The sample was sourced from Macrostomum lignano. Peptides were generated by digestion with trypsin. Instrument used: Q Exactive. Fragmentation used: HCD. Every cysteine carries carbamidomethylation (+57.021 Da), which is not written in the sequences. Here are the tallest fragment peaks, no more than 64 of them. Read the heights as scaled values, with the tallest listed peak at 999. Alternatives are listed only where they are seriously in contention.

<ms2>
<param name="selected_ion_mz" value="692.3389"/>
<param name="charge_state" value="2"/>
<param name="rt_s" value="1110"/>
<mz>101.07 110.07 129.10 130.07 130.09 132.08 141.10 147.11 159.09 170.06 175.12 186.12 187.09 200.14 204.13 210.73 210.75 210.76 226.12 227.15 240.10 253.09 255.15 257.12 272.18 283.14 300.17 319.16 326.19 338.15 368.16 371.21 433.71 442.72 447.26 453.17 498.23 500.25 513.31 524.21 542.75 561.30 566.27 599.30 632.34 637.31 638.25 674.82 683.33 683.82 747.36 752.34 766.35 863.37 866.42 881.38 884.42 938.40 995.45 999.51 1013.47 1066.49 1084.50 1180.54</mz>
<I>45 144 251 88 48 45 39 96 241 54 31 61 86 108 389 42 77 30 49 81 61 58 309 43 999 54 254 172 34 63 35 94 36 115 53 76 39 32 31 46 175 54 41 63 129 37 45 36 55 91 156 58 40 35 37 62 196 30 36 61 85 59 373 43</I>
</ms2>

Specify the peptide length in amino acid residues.
Length: 12 residues.

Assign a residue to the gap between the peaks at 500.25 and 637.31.
The distance between the peaks is 137.06, which fits the residue mass of histidine (H), 137.06.

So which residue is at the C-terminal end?
Lysine (K)

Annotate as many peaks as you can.
147.11 → y1+ +K
204.13 → y2+ +G
319.16 → y3+ +D
447.26 → y4+ +K
561.30 → y5+ +N
632.34 → y6+ +A
747.36 → y7+ +D
884.42 → y8+ +H
442.72 → y8++
1013.47 → y9+ +E
1084.50 → y10+ +A
542.75 → y10++
599.30 → y11++ +I
300.17 → b2+ +WI
371.21 → b3+ +A
500.25 → b4+ +E
637.31 → b5+ +H
752.34 → b6+ +D
1180.54 → b10+
129.10 → y1-H2O+
130.09 → y1-NH3+
186.12 → y2-H2O+
866.42 → y8-H2O+
433.71 → y8-H2O++
995.45 → y9-H2O+
498.23 → y9-H2O++
1066.49 → y10-H2O+
272.18 → a2+
683.33 → parent-H2O++
683.82 → parent-NH3++
253.09 → int(HD)
338.15 → int(AEH)
453.17 → int(AEHD)
110.07 → immonium H
159.09 → immonium W

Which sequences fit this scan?
WIAEHDANKDGK
Confidence: 99%